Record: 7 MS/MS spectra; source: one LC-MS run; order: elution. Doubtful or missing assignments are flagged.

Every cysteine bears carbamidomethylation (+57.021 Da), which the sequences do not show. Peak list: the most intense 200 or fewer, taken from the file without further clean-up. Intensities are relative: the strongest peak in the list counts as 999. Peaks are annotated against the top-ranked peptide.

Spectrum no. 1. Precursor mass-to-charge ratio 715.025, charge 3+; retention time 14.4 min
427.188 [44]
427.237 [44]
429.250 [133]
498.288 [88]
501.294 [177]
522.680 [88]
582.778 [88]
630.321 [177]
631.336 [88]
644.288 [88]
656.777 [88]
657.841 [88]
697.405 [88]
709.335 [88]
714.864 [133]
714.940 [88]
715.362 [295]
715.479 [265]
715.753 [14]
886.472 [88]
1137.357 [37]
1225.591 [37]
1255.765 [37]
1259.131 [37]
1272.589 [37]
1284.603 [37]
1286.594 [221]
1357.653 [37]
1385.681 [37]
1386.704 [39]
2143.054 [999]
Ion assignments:
* 427.237 = y4-NH3
* 429.250 = y8 2+
* 630.321 = y6
* 709.335 = b7
* 1286.594 = b11
* 2143.054 = prec
Top candidate: GGEEHKAYWLDVKEGTPAR, 60% or something else, 40%

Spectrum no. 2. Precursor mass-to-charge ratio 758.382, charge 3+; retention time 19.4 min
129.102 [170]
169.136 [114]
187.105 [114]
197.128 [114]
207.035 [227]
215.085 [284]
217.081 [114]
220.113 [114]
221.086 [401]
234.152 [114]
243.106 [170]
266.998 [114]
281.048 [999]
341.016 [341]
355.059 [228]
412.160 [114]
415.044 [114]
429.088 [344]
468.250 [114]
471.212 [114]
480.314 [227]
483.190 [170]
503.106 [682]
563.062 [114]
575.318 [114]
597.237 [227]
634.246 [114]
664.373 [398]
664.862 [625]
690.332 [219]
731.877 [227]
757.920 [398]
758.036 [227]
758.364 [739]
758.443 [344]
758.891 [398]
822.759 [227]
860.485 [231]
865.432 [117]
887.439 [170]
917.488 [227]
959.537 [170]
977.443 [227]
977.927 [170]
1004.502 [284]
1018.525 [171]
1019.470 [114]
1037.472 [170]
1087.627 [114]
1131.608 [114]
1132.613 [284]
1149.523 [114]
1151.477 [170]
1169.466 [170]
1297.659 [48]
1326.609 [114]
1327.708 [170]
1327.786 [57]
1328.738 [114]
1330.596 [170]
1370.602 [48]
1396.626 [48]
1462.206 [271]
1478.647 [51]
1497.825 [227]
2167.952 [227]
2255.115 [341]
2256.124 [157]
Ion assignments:
* 412.160 = b3-NH3
* 483.190 = b4-NH3
* 575.318 = y5
* 597.237 = b5-NH3
* 664.373 = y12-NH3 2+
* 860.485 = y8
* 887.439 = y15 2+
* 959.537 = y9
* 1004.502 = y17 2+
* 1087.627 = y10
* 1169.466 = b9-NH3
* 1327.708 = y12-NH3
* 1396.626 = b11-NH3
Top candidate: QHYANWEQEKVTLATEVAR, 90%
Molecular formula: C100H153N29O32
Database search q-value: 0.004

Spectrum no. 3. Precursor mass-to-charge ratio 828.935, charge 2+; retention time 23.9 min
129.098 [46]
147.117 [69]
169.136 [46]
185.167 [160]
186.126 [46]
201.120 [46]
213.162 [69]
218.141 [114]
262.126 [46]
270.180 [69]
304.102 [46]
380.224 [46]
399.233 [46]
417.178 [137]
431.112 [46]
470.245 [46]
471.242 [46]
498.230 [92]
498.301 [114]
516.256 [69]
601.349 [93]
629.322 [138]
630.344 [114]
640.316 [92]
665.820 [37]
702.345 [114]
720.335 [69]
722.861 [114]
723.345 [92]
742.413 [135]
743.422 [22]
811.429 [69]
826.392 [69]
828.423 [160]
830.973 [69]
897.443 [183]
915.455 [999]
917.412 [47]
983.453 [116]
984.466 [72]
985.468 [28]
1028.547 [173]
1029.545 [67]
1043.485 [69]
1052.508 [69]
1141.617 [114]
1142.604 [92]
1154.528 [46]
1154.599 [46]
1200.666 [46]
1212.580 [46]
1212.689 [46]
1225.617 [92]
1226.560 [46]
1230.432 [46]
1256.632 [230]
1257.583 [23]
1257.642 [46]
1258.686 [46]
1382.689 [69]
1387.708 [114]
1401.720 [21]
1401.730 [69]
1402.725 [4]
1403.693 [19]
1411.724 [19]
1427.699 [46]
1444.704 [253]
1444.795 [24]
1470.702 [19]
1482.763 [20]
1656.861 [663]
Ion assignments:
* 185.167 = a2
* 201.120 = y2-NH3
* 213.162 = b2
* 270.180 = b3
* 417.178 = int. LGMD
* 498.230 = b5-H2O
* 516.256 = b5
* 629.322 = b6
* 722.861 = y14 2+
* 742.413 = b7
* 743.422 = b7 iso1
* 811.429 = b8-H2O
* 897.443 = y9-H2O
* 915.455 = y9
* 1028.547 = y10
* 1029.545 = y10 iso1
* 1141.617 = y11
* 1256.632 = y12
* 1257.642 = y12 iso1
* 1382.689 = b13
* 1387.708 = y13
* 1427.699 = y14-NH3
* 1444.704 = y14
* 1656.861 = prec
Top candidate: VLGMDLISTSVHEGAK, 90%
Molecular formula: C71H121N19O24S
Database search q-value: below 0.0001

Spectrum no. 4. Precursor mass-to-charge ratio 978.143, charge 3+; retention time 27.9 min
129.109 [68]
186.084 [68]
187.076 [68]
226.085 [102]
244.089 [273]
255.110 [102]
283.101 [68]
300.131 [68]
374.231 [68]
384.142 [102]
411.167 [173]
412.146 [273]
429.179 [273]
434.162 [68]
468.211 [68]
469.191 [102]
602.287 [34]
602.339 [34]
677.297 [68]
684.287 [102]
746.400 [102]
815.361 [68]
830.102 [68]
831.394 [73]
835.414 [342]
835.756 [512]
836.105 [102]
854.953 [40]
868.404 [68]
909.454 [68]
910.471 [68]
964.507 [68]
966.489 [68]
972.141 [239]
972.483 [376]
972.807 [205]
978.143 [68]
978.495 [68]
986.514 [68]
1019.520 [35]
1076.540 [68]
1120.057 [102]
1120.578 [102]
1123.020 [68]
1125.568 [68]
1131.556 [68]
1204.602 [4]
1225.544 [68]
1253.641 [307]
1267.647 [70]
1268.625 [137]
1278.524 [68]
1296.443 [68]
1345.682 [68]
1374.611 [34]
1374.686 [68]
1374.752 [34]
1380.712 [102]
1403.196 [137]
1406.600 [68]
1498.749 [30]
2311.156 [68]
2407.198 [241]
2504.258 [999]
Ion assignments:
* 186.084 = b2
* 226.085 = b3-NH3
* 283.101 = b4-NH3
* 300.131 = b4
* 411.167 = b5-H2O
* 412.146 = b5-NH3
* 429.179 = b5
* 468.211 = int. PPASD
* 602.339 = y5
* 677.297 = b8-NH3
* 746.400 = y7
* 909.454 = y8
* 966.489 = y17-H2O 2+
* 972.141 = prec-H2O 3+
* 972.483 = prec-H2O 3+ iso1
* 978.143 = prec 3+
* 1019.520 = y9-H2O
* 1076.540 = y19 2+
* 1120.057 = y20 2+
* 1225.544 = b13
* 1345.682 = y25 2+
* 1380.712 = y12
* 1406.600 = b15-H2O
* 2407.198 = y22
* 2504.258 = y23
Top candidate: QGGGEPPASDSELAQKITEQYGSLDNLK, 90%
Molecular formula: C124H198N34O48
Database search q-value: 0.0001

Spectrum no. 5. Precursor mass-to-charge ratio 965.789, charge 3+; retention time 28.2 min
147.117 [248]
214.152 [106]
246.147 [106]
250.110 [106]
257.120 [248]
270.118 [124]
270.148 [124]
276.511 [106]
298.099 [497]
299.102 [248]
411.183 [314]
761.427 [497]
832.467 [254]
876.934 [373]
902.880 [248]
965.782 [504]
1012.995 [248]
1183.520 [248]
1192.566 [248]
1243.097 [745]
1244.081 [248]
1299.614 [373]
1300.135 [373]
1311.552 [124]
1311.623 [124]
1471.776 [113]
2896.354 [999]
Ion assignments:
* 298.099 = b2
* 411.183 = b3
* 761.427 = y7
* 832.467 = y8
* 965.782 = prec 3+
* 1192.566 = y21 2+
* 1243.097 = y22 2+
* 1299.614 = y23 2+
Top candidate: CHITDTYWQTESGSHFIAPFAGITR, 60% or something else, 40%

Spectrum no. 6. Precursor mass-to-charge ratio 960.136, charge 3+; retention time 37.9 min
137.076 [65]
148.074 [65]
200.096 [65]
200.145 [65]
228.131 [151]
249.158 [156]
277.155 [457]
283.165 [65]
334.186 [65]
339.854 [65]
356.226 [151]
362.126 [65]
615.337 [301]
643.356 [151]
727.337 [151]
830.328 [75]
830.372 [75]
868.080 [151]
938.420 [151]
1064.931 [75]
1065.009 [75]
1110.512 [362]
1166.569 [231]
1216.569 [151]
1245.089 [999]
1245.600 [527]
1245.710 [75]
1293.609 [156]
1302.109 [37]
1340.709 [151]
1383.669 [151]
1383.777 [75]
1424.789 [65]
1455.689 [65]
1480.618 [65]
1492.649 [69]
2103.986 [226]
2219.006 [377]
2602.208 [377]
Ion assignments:
* 249.158 = a2
* 277.155 = b2
* 643.356 = b6-NH3
* 868.080 = y23 3+
* 1216.569 = y21 2+
* 1245.089 = b21 2+
* 1245.600 = b21 2+ iso1
* 2103.986 = y18
* 2219.006 = y19
* 2602.208 = y23
Top candidate: IYIGNVDYNATEEELREFFANSGVK, 60% or something else, 40%

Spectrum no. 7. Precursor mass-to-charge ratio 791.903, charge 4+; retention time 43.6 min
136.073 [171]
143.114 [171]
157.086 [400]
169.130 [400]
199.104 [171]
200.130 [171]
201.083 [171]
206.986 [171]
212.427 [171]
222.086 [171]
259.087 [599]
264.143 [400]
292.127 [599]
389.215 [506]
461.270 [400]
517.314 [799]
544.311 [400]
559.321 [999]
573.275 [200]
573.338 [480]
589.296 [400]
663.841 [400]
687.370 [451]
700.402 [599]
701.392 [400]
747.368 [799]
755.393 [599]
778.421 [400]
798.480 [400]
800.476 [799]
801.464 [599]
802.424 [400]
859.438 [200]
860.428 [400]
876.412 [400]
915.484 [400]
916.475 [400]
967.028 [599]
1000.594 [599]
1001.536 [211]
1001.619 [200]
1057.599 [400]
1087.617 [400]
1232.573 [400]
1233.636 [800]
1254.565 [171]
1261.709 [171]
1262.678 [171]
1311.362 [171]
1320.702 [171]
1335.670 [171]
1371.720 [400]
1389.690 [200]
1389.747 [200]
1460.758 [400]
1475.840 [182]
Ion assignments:
* 136.073 = imm Y
* 292.127 = b2
* 389.215 = y3
* 544.311 = int. PVIYA
* 573.338 = y5
* 589.296 = b5
* 687.370 = y6
* 747.368 = b7
* 860.428 = y16-NH3 2+
* 876.412 = b8
* 915.484 = y8
* 967.028 = y18 2+
* 1232.573 = b11
* 1233.636 = y11
* 1371.720 = y13-H2O
* 1389.690 = y13
* 1460.758 = y14
Top candidate: QYSPLSAEEQVPVIYAGVNGFLDNIAVDR, 90%
Molecular formula: C142H218N36O46
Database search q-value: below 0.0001

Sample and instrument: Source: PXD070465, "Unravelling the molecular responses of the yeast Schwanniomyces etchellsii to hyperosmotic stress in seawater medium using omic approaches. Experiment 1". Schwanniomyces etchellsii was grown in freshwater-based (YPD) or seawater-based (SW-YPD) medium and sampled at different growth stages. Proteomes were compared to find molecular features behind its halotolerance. Enzyme: trypsin. Source instrument: TripleTOF 6600+.